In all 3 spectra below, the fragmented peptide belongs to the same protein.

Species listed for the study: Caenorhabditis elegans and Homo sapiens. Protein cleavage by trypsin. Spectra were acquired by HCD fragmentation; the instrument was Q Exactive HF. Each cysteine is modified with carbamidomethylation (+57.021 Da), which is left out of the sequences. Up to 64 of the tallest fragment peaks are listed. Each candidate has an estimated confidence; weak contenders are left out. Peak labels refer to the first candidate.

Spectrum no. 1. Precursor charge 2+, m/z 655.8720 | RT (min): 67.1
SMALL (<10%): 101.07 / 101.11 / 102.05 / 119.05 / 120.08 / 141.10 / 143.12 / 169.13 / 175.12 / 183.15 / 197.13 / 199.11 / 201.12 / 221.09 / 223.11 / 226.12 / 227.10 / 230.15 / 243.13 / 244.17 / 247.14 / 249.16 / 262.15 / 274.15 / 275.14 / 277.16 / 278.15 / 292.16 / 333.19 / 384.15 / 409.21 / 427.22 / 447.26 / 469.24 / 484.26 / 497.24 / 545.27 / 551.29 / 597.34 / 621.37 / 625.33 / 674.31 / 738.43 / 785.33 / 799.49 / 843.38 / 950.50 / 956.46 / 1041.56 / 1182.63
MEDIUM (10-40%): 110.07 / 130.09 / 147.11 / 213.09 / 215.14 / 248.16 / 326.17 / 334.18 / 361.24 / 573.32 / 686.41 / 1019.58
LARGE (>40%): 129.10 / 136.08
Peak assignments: 147.11 is y1, 248.16 is y2, 361.24 is y3, 573.32 is y5, 686.41 is y6, 799.49 is y7, 1019.58 is y9, 1182.63 is y10, 292.16 is b2, 625.33 is b5, 738.43 is b6, 950.50 is b8, 129.10 is y1-H2O, 130.09 is y1-NH3, 230.15 is y2-H2O, 274.15 is b2-H2O, 275.14 is b2-NH3, 101.11 is a1, 597.34 is a5, 197.13 is int(IT-H2O), 213.09 is int(PD), 215.14 is int(IT), 221.09 is int(YG), 249.16 is int(YI-CO), 277.16 is int(YI), 326.17 is int(LPD), 334.18 is int(GYI), 384.15 is int(YGY), 427.22 is int(PDIT), 447.26 is int(GYIL), 497.24 is int(YGYI), 136.08 is immonium Y
Shortlist: {"KYGYILPDITK": 0.99}

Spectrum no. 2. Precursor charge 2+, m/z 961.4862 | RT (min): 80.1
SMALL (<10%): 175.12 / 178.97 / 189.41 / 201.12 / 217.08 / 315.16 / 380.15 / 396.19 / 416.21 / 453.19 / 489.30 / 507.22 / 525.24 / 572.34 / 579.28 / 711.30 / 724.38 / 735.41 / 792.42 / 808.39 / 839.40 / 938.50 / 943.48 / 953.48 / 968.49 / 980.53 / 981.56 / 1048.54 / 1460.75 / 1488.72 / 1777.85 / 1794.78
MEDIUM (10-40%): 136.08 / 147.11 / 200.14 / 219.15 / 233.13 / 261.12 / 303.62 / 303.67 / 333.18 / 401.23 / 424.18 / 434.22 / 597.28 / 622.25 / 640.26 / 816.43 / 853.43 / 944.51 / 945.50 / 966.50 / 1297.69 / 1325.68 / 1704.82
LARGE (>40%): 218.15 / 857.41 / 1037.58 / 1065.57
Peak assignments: 147.11 is y1, 218.15 is y2, 333.18 is y3, 434.22 is y4, 597.28 is y5, 857.41 is y7, 401.23 is b3, 724.38 is b6, 853.43 is b7, 966.50 is b8, 1065.57 is b9, 1325.68 is b11, 1704.82 is b14, 200.14 is y2-H2O, 201.12 is y2-NH3, 315.16 is y3-H2O, 416.21 is y4-H2O, 579.28 is y5-H2O, 839.40 is y7-H2O, 1048.54 is b9-NH3, 1037.58 is a9, 1297.69 is a11, 217.08 is int(TD), 233.13 is int(PY-CO), 261.12 is int(PY), 380.15 is int(YTD), 424.18 is int(PYY), 525.24 is int(PYYT), 640.26 is int(PYYTD), 711.30 is int(PYYTDA), 136.08 is immonium Y
Shortlist: {"RMLPPEELVPYYTDAK": 0.99}

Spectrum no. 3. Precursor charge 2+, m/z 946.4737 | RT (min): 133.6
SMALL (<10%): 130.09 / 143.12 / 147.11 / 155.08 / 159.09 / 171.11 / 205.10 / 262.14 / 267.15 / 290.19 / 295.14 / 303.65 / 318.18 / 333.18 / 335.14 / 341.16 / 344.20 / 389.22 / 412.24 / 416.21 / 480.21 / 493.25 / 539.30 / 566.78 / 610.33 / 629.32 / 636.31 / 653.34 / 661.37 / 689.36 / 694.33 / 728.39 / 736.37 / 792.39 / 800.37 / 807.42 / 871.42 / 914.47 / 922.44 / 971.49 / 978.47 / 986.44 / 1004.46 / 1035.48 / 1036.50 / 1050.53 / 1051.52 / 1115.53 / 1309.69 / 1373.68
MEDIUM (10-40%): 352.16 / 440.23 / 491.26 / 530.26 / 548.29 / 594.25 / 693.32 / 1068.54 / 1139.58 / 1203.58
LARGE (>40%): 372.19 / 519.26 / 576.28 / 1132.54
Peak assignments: 147.11 is y1, 262.14 is y2, 333.18 is y3, 480.21 is y4, 594.25 is y5, 693.32 is y6, 792.39 is y7, 978.47 is y8, 1132.54 is y10, 566.78 is y10^2, 1203.58 is y11, 1373.68 is y13, 372.19 is b3, 519.26 is b4, 576.28 is b5, 689.36 is b6, 914.47 is b9, 130.09 is y1-NH3, 416.21 is y4-CH4SO, 530.26 is y5-CH4SO, 629.32 is y6-CH4SO, 728.39 is y7-CH4SO, 971.49 is y9-CH4SO, 1068.54 is y10-CH4SO, 1139.58 is y11-CH4SO, 1309.69 is y13-CH4SO, 344.20 is a3, 491.26 is a4, 548.29 is a5, 661.37 is a6, 143.12 is int(GL-CO), 155.08 is int(PG), 171.11 is int(GL), 205.10 is int(FG), 267.15 is int(FF-CO), 295.14 is int(FF), 318.18 is int(FGL), 341.16 is int(PGW), 352.16 is int(FFG), 389.22 is int(FGLA), 440.23 is int(PGWV), 539.30 is int(PGWVV), 653.34 is int(PGWVVN), 159.09 is immonium W
Shortlist: {"[Gln->pyro-Glu]-QIFFGLAPGWVVNM[Oxidation]ADK": 0.99}

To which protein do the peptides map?
Large ribosomal subunit protein uL15m (MRPL15, Q9P015, Homo sapiens).

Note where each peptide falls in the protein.
RMLPPEELVPYYTDAK (203-218), KYGYILPDITK (239-249), QIFFGLAPGWVVNMADK (264-280).

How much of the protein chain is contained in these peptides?
44 of 296 residues (15%).